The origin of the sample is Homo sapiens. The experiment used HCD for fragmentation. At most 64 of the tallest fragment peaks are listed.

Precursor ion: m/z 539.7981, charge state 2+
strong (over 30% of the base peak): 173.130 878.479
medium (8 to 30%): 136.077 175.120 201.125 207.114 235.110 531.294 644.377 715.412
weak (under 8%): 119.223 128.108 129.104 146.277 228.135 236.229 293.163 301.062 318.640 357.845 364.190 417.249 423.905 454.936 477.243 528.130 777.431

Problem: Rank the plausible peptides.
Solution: {"TVYALNIER": 0.99}

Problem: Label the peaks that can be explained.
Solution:
136.077	Y immonium
173.130	a2
175.120	y1
201.125	b2
207.114	int YA-CO
228.135	int LN
235.110	int YA
364.190	b3
417.249	y3
531.294	y4
644.377	y5
715.412	y6
878.479	y7

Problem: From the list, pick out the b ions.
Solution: b2 and b3.

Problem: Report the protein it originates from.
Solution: Transcriptional adapter 1 (TADA1, Q96BN2), residues 295 to 303.